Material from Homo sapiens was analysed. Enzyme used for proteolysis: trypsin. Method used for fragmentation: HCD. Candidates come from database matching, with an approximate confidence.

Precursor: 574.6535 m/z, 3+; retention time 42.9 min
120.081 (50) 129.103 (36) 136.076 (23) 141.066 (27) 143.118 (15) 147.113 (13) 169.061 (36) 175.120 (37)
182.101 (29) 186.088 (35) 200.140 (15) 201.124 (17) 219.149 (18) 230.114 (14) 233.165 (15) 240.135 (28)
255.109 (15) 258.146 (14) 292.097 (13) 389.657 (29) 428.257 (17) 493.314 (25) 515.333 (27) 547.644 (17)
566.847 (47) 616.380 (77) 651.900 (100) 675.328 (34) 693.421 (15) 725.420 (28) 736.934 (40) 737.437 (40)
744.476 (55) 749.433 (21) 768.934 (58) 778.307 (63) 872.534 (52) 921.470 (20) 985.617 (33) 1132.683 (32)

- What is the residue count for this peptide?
  Length: 15 residues.

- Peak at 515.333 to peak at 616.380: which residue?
  A gap of 101.047 fits threonine (T), residue mass 101.048.

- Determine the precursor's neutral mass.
  Subtract 1.00728 from the m/z and multiply the result by 3: 1720.939 Da.

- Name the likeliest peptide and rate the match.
  ANSM[Oxidation]GLFLQKTNIIR - 0.99

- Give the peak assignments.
  175.120 (y1), 515.333 (y4), 616.380 (y5), 744.476 (y6), 872.534 (y7), 985.617 (y8), 493.314 (y8++), 1132.683 (y9), 566.847 (y9++), 651.900 (y11++), 725.420 (y12++), 768.934 (y13++), 186.088 (b2), 428.257 (y7-NH3++), 693.421 (y12-CH4SO++), 736.934 (y13-CH4SO++), 169.061 (b2-NH3), 255.109 (b3-H2O), 292.097 (internal SM[Oxidation]G), 120.081 (immonium F), 737.437 (y13-CH4SO++ isotope)

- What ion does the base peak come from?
  At m/z 651.900: y11++, corresponding to the last 11 residues (GLFLQKTNIIR), charge 2+.

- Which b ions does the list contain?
  b2.

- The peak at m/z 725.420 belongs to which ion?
  At m/z 725.420 the ion is y12++, which denotes the last 12 residues (MGLFLQKTNIIR), charge 2+.

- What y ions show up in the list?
  y1, y4, y5, y6, y7, y8, y9, y11, y12 and y13.